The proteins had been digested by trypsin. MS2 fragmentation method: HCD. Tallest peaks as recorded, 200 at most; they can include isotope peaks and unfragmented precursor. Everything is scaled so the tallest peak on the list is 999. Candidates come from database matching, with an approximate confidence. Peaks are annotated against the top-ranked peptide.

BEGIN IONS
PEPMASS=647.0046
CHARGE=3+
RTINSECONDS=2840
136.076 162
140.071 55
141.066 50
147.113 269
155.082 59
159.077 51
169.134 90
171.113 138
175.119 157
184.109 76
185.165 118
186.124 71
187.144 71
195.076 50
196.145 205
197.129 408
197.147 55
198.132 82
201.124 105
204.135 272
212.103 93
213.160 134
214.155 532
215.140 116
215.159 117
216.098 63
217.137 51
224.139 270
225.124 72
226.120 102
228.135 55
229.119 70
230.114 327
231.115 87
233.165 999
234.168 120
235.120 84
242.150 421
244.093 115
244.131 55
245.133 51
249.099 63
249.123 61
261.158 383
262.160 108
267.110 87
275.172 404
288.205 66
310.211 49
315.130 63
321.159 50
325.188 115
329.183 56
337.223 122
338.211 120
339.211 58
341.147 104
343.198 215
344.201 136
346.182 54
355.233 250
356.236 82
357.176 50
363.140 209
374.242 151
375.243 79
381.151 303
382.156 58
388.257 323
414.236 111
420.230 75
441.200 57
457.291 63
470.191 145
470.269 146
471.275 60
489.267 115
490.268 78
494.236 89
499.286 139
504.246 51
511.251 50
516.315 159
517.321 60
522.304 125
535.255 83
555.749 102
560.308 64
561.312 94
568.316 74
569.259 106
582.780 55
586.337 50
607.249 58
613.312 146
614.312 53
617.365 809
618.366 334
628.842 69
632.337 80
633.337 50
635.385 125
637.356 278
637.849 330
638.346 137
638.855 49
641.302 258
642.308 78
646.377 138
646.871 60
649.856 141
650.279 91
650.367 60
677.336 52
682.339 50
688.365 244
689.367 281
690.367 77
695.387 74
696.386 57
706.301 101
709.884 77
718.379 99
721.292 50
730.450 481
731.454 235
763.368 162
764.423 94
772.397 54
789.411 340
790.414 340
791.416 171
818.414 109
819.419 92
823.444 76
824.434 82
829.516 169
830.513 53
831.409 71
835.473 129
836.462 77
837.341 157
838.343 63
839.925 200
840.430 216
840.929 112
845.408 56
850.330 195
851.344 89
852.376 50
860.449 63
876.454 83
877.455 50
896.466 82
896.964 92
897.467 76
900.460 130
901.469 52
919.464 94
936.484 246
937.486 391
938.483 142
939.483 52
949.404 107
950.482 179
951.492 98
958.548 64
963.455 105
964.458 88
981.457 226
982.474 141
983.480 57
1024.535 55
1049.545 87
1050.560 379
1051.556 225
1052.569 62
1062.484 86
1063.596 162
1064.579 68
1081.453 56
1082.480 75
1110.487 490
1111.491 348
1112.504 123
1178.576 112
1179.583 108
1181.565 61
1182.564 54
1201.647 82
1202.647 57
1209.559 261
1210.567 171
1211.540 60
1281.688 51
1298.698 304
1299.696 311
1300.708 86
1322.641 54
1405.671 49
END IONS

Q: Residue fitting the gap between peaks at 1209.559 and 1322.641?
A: The gap equals 113.082 and corresponds to leucine or isoleucine (L/I), which has a residue mass of 113.084.

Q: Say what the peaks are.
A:
147.113,y(1)
204.135,y(2)
275.172,y(3)
388.257,y(4)
516.315,y(5)
617.365,y(6)
730.450,y(7)
829.516,y(8)
1201.647,y(12)
1298.698,y(13)
649.856,y(13)++
718.379,y(14)++
839.925,y(16)++
896.466,y(17)++
261.158,b(2)
504.246,b(4)
641.302,b(5)
321.159,b(5)++
1110.487,b(10)
555.749,b(10)++
1209.559,b(11)
1322.641,b(12)
186.124,y(2)-H2O
499.286,y(5)-NH3
831.409,y(16)-NH3++
1405.671,b(13)-H2O
233.165,a(2)
613.312,a(5)
1181.565,a(11)
212.103,int PGG
244.093,int GGE
325.188,int ITQ-H2O
341.147,int PGGE
343.198,int ITQ
357.176,int LNE
363.140,int NEH-H2O
381.151,int NEH
414.236,int TQLA
470.191,int PGGEE
494.236,int LNEH
569.259,int PGGEEV
234.168,a(2) isotope
262.160,b(2) isotope
382.156,int NEH isotope
517.321,y(5) isotope
614.312,a(5) isotope
618.366,y(6) isotope
642.308,b(5) isotope
731.454,y(7) isotope
830.513,y(8) isotope
840.430,y(16)++ isotope
840.929,y(16)++ 2nd isotope
896.964,y(17)++ isotope
897.467,y(17)++ 2nd isotope
1111.491,b(10) isotope
1182.564,a(11) isotope
1202.647,y(12) isotope
1210.567,b(11) isotope
1299.696,y(13) isotope
1300.708,y(13) 2nd isotope

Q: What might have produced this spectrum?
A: FLNEHPGGEEVITQLAGK
Confidence: secure, 99%
Probably mixed in: IGASSLLDDC(cam)LK (2+), giving b(2) 171.113, b(3) 242.150, b(4) 329.183, y(3) 420.230, y(4) 535.255, y(5) 650.279, y(6) 763.368, y(7) 876.454, y(11) 1178.576